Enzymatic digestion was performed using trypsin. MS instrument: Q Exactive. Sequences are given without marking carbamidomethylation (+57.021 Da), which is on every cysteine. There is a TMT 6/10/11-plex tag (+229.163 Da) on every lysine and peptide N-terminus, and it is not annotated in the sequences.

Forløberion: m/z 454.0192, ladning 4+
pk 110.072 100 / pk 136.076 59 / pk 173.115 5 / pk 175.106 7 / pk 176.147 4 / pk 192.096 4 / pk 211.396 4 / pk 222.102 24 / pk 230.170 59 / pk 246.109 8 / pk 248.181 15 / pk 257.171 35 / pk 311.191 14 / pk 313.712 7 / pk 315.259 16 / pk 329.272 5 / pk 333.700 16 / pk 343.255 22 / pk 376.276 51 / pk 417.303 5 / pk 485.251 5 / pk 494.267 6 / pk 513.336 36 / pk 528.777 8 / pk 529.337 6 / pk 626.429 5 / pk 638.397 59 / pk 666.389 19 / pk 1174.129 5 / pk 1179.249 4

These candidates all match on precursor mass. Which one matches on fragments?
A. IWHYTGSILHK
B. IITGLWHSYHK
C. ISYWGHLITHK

IWHYTGSILHK, candidate A.

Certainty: 0.99
Fragment assignments:
110.072  immonium H
136.076  immonium Y
230.170  cleaved tag
246.109  int. TGS
257.171  y2 2+
313.712  y3 2+
315.259  a1
333.700  b3 2+
343.255  b1
376.276  y1
494.267  b6 2+
513.336  y2
528.777  b7-H2O 2+
529.337  b2
638.397  a3
666.389  b3